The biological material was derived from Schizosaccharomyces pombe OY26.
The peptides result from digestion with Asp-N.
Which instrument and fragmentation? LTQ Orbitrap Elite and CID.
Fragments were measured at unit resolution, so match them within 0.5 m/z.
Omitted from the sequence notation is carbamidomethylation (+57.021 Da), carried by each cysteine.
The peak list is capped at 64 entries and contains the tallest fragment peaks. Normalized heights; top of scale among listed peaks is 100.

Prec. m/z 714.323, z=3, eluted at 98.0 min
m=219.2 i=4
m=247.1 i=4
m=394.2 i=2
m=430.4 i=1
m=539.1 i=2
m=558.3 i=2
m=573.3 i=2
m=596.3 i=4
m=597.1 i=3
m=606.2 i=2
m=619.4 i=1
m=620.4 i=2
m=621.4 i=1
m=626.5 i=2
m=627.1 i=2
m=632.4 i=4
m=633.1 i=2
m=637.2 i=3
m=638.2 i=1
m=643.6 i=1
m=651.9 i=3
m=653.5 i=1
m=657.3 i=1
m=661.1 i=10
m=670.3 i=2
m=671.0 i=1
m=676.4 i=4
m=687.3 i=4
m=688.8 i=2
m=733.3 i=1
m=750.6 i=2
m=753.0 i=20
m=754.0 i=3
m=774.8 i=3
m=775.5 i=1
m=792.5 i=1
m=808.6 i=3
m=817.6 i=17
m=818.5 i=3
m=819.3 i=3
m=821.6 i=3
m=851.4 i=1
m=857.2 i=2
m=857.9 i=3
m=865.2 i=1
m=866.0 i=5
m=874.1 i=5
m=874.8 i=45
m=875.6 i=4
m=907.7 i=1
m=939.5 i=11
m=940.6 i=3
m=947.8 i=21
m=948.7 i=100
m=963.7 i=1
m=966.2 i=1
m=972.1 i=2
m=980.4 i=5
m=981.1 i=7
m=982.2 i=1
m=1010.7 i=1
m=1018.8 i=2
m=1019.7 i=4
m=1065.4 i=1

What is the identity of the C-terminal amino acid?
That is tyrosine (Y).

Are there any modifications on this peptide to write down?
None.

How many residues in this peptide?
Length: 17 residues.

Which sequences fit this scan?
DMFNEIAEDKENFKTFY, confident, 99%

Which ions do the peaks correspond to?
219.2 -> a_2; 247.1 -> b_2; 394.2 -> b_3; 596.3 -> y_9^2; 637.2 -> b_5; 638.2 -> b_5 M+1; 661.1 -> y_10^2; 753.0 -> y_12^2; 817.6 -> y_13^2; 819.3 -> y_6; 874.8 -> y_14^2; 947.8 -> y_15^2; 980.4 -> b_16^2